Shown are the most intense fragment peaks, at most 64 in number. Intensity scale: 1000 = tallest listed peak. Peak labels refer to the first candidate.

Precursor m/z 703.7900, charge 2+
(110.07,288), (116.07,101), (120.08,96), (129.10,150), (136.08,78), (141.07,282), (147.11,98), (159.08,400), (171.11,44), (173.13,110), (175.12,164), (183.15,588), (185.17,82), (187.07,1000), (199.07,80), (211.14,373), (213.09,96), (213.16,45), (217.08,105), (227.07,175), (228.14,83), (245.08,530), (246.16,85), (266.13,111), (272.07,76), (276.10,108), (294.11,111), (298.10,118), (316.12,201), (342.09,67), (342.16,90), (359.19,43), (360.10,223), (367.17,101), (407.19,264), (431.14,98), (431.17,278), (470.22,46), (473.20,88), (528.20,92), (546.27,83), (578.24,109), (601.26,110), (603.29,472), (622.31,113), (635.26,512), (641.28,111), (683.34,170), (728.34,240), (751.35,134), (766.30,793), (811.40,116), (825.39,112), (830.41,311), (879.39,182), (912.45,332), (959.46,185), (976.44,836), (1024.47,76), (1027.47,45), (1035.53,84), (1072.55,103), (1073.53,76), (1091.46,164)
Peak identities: 110.07 immonium H; 120.08 immonium F; 159.08 a2; 183.15 int. PI-CO; 187.07 b2; 211.14 int. PI; 213.09 int. DP; 217.08 int. DE-CO; 227.07 int. DE-H2O; 245.08 int. DE; 266.13 int. HQ; 276.10 y2-H2O; 294.11 y2; 298.10 b3-H2O; 316.12 b3; 342.09 int. DED-H2O; 342.16 int. GFH; 360.10 int. DED; 367.17 y3-CH4SO; 431.14 b4; 431.17 y3; 470.22 int. GFHQ; 473.20 int. MGFH; 528.20 b5; 578.24 y4; 635.26 y5; 641.28 b6; 683.34 int. PIMGFH; 766.30 y6; 879.39 y7; 912.45 y8-CH4SO; 976.44 y8; 1027.47 y9-CH4SO; 1091.46 y9
Best hit: ADEDPIMGFHQM(+15.99)
ID confidence: confident
Formula: C59H87N15O21S2 | Monoisotopic mass: 1405.5642 Da | Precursor mass error: +0.9 ppm | Cleavages seen: 9 of 11 | Organism: Homo sapiens | Neutral mass: 1405.565 Da | Residues the ladder does not order: A1-D2, Q11-M12

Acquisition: Source species: Homo sapiens. Experimental condition: strain: HEK293T; material: cells; method: Q Exactive, data-dependent MS/MS. Method used for fragmentation: HCD.